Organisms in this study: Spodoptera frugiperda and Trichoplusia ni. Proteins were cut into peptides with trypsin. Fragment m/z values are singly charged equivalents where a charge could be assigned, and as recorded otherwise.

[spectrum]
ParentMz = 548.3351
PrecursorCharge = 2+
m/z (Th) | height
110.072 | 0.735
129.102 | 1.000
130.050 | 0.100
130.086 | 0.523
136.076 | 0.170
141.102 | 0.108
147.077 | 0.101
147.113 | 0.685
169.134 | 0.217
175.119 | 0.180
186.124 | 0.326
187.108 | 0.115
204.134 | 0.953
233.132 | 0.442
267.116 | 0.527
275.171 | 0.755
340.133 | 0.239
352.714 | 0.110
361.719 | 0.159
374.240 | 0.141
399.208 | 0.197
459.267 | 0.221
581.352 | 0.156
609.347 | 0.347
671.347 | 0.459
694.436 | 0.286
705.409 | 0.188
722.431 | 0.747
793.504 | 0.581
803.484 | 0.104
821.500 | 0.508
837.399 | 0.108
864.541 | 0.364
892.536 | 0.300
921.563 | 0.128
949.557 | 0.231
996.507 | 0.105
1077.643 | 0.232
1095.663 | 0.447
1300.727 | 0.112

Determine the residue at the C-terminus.
Lysine, i.e. K.

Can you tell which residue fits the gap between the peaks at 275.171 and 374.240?
Gap: 99.069 | Match: valine (V) | Residue mass: 99.068

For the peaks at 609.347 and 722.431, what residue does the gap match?
The difference is 113.084, which corresponds to leucine or isoleucine (L/I), residue mass 113.084.

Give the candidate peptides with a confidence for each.
QNRPILVAGK
Probability: 0.99

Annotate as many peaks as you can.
[(147.113, "y1 +K"), (204.134, "y2 +G"), (275.171, "y3 +A"), (374.240, "y4 +V"), (399.208, "b3 +QNR"), (609.347, "b5 +PI"), (722.431, "b6 +L"), (361.719, "b6^2+"), (821.500, "b7 +V"), (892.536, "b8 +A"), (949.557, "b9 +G"), (129.102, "y1-18"), (130.086, "y1-17"), (186.124, "y2-18"), (187.108, "y2-17"), (705.409, "b6-17"), (352.714, "b6-18^2+"), (803.484, "b7-18"), (581.352, "a5"), (694.436, "a6"), (793.504, "a7"), (864.541, "a8"), (921.563, "a9"), (1095.663, "parent")]

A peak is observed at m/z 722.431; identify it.
It is b6 at m/z 722.431: the first 6 residues (QNRPIL), charge 1+.

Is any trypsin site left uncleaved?
Zero missed sites.

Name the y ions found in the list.
y1, y2, y3 and y4.